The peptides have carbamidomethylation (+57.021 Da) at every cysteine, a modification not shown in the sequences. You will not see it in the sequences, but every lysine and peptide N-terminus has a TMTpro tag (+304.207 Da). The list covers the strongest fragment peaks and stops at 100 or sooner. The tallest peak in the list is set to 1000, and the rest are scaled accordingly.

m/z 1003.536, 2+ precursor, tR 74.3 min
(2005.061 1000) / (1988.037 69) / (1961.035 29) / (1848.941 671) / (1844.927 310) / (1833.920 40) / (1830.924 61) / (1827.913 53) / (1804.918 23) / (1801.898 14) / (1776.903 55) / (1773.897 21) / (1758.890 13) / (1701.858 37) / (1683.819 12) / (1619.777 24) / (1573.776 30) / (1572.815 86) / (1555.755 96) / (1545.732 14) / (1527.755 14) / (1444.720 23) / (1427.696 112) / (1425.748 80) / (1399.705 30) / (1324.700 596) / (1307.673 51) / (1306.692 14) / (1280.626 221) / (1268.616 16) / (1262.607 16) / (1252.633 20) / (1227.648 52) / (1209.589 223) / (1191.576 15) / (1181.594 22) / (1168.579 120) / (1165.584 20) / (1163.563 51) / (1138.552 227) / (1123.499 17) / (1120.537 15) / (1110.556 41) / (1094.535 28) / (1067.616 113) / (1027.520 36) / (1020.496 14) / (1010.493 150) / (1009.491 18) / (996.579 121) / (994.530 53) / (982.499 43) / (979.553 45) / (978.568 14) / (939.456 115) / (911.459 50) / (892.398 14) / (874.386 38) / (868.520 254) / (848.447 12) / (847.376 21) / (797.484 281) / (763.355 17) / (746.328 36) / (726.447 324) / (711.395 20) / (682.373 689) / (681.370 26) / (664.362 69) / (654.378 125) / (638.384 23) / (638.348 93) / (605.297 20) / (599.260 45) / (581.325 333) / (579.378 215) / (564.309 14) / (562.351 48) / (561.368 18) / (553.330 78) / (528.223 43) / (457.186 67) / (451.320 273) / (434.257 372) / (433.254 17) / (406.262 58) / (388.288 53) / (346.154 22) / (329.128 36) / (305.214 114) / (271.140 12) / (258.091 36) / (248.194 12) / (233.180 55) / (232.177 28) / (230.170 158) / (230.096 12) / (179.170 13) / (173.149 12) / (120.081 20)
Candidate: EFTPCAQAAFQK
Posterior probability: 0.99
Modified residues: only the fixed ones | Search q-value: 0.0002 | Measured neutral mass: 2005.057 Da | Order not shown by the fragments: none
What each peak is: 120.081 (Imm-F), 230.096 (internal PC-CO), 258.091 (internal PC), 271.140 (internal AQA), 305.214 (cleaved tag), 329.128 (internal PCA), 406.262 (a1), 434.257 (b1), 451.320 (y1), 457.186 (internal PCAQ), 528.223 (internal PCAQA), 553.330 (a2), 561.368 (y2-H2O), 562.351 (y2-NH3), 579.378 (y2), 581.325 (b2), 599.260 (internal PCAQAA), 654.378 (a3), 664.362 (b3-H2O), 682.373 (b3), 726.447 (y3), 797.484 (y4), 868.520 (y5), 911.459 (a5), 939.456 (b5), 979.553 (y6-NH3), 982.499 (a6), 994.530 (p-H2O(2+)), 996.579 (y6), 1010.493 (b6), 1067.616 (y7), 1110.556 (a7), 1120.537 (b7-H2O), 1138.552 (b7), 1181.594 (a8), 1191.576 (b8-H2O), 1209.589 (b8), 1227.648 (y8), 1252.633 (a9), 1262.607 (b9-H2O), 1280.626 (b9), 1307.673 (y9-NH3), 1324.700 (y9), 1399.705 (a10), 1425.748 (y10), 1427.696 (b10), 1527.755 (a11), 1555.755 (b11), 1572.815 (y11)

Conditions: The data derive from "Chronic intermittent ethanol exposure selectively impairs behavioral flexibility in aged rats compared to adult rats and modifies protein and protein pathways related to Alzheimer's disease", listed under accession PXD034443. Biological source: Rattus norvegicus. Sample conditions: material: hippocampus; time: young adult (8 weeks old at start); tmt mix: ethanol gavage and water gavage rats; fraction: 9. Enzyme: trypsin. The data come from Q Exactive HF.